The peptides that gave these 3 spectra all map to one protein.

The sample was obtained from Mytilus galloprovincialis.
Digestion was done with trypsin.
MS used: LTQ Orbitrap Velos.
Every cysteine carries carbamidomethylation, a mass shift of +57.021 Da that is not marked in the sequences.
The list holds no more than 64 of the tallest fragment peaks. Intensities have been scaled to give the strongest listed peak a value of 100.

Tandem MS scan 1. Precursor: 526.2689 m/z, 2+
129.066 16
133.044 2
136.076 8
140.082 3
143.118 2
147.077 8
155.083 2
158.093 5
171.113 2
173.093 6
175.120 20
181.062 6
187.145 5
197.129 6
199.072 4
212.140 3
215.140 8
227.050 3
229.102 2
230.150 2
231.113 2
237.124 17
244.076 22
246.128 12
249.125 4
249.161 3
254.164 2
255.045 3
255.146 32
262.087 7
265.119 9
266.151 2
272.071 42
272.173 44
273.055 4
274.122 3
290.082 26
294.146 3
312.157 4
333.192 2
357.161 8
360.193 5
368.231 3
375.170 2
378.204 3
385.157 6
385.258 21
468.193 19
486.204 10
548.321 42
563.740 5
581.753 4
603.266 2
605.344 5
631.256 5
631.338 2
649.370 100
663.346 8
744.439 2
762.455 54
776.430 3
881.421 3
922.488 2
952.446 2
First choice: ECITYIPR
Assignment confidence: 99%
Peaks accounted for:
129.066 16 ?
133.044 2 imm(C(cam))
136.076 8 imm(Y)
140.082 3 ?
143.118 2 ?
147.077 8 ?
155.083 2 ?
158.093 5 y(1)-NH3
171.113 2 ?
173.093 6 ?
175.120 20 y(1)
181.062 6 ?
187.145 5 int. IT-CO
197.129 6 int. IT-H2O
199.072 4 ?
212.140 3 ?
215.140 8 int. IT
227.050 3 ?
229.102 2 ?
230.150 2 ?
231.113 2 ?
237.124 17 int. TY-CO
244.076 22 ?
246.128 12 int. CI-CO
249.125 4 ?
249.161 3 ?
254.164 2 y(2)-H2O
255.045 3 ?
255.146 32 y(2)-NH3
262.087 7 a(2)
265.119 9 int. TY
266.151 2 y(4)-NH3²⁺
272.071 42 b(2)-H2O
272.173 44 y(2)
273.055 4 ?
274.122 3 int. CI
290.082 26 b(2)
294.146 3 ?
312.157 4 ?
333.192 2 ?
357.161 8 ?
360.193 5 int. ITY-H2O
368.231 3 y(3)-NH3
375.170 2 a(3)
378.204 3 int. ITY
385.157 6 b(3)-H2O
385.258 21 y(3)
468.193 19 ?
486.204 10 b(4)-H2O
548.321 42 y(4)
563.740 5 ?
581.753 4 ?
603.266 2 ?
605.344 5 ?
631.256 5 ?
631.338 2 ?
649.370 100 y(5)
663.346 8 ?
744.439 2 y(6)-H2O
762.455 54 y(6)
776.430 3 ?
881.421 3 ?
922.488 2 y(7)
952.446 2 ?

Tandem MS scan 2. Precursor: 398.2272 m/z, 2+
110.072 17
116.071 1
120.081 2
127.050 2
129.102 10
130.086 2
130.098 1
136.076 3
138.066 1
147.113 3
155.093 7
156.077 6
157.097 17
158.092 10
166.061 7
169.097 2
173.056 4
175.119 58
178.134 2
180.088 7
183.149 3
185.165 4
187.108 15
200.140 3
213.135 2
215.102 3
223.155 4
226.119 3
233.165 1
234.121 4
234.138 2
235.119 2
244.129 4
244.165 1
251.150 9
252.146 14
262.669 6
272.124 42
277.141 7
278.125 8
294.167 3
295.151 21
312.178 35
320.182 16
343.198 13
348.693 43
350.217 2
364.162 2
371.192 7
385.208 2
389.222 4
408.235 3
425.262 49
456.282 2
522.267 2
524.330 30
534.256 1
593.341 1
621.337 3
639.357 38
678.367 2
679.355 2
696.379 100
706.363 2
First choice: VGDVIHR
Assignment confidence: 99%
Peaks accounted for:
110.072 17 imm(H)
116.071 1 ?
120.081 2 ?
127.050 2 ?
129.102 10 a(2)
130.086 2 ?
130.098 1 ?
136.076 3 ?
138.066 1 ?
147.113 3 ?
155.093 7 ?
156.077 6 ?
157.097 17 b(2)
158.092 10 y(1)-NH3
166.061 7 ?
169.097 2 ?
173.056 4 int. GD
175.119 58 y(1)
178.134 2 ?
180.088 7 ?
183.149 3 ?
185.165 4 ?
187.108 15 int. DV-CO
200.140 3 ?
213.135 2 ?
215.102 3 int. DV
223.155 4 int. IH-CO
226.119 3 ?
233.165 1 ?
234.121 4 ?
234.138 2 ?
235.119 2 ?
244.129 4 a(3)
244.165 1 ?
251.150 9 int. IH
252.146 14 ?
262.669 6 y(4)²⁺
272.124 42 b(3)
277.141 7 ?
278.125 8 ?
294.167 3 y(2)-H2O
295.151 21 y(2)-NH3
312.178 35 y(2)
320.182 16 y(5)²⁺
343.198 13 a(4)
348.693 43 y(6)²⁺
350.217 2 int. VIH
364.162 2 ?
371.192 7 b(4)
385.208 2 int. GDVI
389.222 4 precursor-H2O²⁺
408.235 3 y(3)-NH3
425.262 49 y(3)
456.282 2 ?
522.267 2 ?
524.330 30 y(4)
534.256 1 ?
593.341 1 a(6)
621.337 3 b(6)
639.357 38 y(5)
678.367 2 y(6)-H2O
679.355 2 y(6)-NH3
696.379 100 y(6)
706.363 2 ?

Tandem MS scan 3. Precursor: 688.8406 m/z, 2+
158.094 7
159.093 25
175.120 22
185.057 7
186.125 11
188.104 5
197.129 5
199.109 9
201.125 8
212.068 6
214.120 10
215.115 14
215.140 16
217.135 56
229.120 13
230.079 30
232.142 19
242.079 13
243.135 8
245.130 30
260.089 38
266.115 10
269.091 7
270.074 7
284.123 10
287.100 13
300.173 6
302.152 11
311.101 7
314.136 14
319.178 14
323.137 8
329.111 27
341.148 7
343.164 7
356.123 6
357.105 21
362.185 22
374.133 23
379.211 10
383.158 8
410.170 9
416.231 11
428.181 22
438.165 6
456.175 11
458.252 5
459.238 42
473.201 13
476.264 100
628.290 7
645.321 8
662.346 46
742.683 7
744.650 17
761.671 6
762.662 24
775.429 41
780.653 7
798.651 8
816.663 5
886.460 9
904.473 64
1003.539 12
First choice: SGDNVELWPFGR
Assignment confidence: 99%
Peaks accounted for:
158.094 7 y(1)-NH3
159.093 25 imm(W)
175.120 22 y(1)
185.057 7 ?
186.125 11 int. NV-CO
188.104 5 ?
197.129 5 ?
199.109 9 ?
201.125 8 int. VE-CO
212.068 6 ?
214.120 10 int. NV
215.115 14 y(2)-NH3
215.140 16 int. EL-CO
217.135 56 int. PF-CO
229.120 13 int. VE
230.079 30 int. DN
232.142 19 y(2)
242.079 13 b(3)-H2O
243.135 8 int. EL
245.130 30 int. PF
260.089 38 b(3)
266.115 10 ?
269.091 7 ?
270.074 7 ?
284.123 10 ?
287.100 13 int. GDN
300.173 6 int. LW
302.152 11 int. PFG
311.101 7 ?
314.136 14 ?
319.178 14 ?
323.137 8 ?
329.111 27 ?
341.148 7 ?
343.164 7 int. NVE
356.123 6 b(4)-H2O
357.105 21 b(4)-NH3
362.185 22 y(3)-NH3
374.133 23 b(4)
379.211 10 y(3)
383.158 8 ?
410.170 9 ?
416.231 11 ?
428.181 22 ?
438.165 6 ?
456.175 11 b(5)-NH3
458.252 5 y(4)-H2O
459.238 42 y(4)-NH3
473.201 13 b(5)
476.264 100 y(4)
628.290 7 ?
645.321 8 y(11)²⁺
662.346 46 y(5)
742.683 7 ?
744.650 17 ?
761.671 6 ?
762.662 24 ?
775.429 41 y(6)
780.653 7 ?
798.651 8 ?
816.663 5 ?
886.460 9 y(7)-H2O
904.473 64 y(7)
1003.539 12 y(8)

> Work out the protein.
Metalloendopeptidase (MGAL_10B044737, A0A8B6DBF4).

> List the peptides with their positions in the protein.
SGDNVELWPFGR (25-36), ECITYIPR (70-77), VGDVIHR (225-231).

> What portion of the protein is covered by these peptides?
The peptides cover 27 of the 388 residues, i.e. 7%.